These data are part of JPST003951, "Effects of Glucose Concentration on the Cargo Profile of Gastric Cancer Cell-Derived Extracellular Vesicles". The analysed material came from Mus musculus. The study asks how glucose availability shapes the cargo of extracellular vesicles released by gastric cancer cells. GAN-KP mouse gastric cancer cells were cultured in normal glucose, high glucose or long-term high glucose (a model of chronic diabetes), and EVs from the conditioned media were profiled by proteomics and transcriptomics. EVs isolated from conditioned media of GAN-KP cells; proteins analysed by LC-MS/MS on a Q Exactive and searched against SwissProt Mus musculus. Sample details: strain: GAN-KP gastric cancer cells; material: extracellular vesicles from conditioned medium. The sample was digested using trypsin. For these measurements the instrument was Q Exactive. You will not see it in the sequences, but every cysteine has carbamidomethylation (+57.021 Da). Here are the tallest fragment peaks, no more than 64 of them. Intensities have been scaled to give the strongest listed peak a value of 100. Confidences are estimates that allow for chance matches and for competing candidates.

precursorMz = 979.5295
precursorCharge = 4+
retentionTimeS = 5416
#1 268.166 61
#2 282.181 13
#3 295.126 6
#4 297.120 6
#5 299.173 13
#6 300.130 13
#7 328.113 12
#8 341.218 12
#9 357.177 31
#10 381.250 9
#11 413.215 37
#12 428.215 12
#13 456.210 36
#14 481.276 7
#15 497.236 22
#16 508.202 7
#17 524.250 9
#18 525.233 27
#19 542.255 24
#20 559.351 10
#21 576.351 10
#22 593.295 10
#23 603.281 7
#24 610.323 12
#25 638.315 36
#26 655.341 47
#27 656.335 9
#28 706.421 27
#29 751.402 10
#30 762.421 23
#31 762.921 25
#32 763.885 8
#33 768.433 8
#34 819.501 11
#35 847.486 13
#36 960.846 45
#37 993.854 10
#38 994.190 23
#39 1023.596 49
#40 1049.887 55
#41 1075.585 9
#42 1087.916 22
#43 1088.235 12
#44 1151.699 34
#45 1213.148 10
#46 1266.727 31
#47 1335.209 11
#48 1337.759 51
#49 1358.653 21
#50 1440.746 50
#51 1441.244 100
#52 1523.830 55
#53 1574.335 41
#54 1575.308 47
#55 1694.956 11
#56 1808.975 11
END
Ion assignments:
559.351,y5
706.421,y6 +F
819.501,y7 +I
1023.596,y9 +GF
1151.699,y10 +K
576.351,y10^2
1266.727,y11 +D
1337.759,y12 +A
1523.830,y13 +W
762.421,y13^2
847.486,y15^2 +AV
1808.975,y16 +D
1075.585,y19^2 +DLL
1213.148,y21^2 +FQ
1440.746,y25^2
960.846,y25^3
993.854,y26^3 +V
1574.335,y28^2 +PA
1049.887,y28^3
357.177,b3 +IEN
428.215,b4 +A
542.255,b5 +N
655.341,b6 +L
768.433,b7 +I
524.250,b5-H2O
525.233,b5-NH3
638.315,b6-NH3
751.402,b7-NH3
268.166,internal-PAV
282.181,internal-IPA
299.173,internal-ANL
300.130,internal-NAN
328.113,internal-PDD
341.218,internal-NLI
381.250,internal-IPAV
413.215,internal-NANL
456.210,internal-PDDK
603.281,internal-PDDKF
762.921,y13^2 isotope
994.190,y26^3 isotope
1441.244,y25^2 isotope
Top hit: IENANLIPAVPDDKFQDLLDAVWADKGFIFLASLR
ID confidence: confident, 99%
Calculated mass: 3914.0618 Da
Explained intensity: 84%
Organism: Mus musculus
Residues the ladder does not order: I1-N3, P8-A9, P11-K14, F15-Q16, D17-L19, A21-V22, G27-F28, L31-R35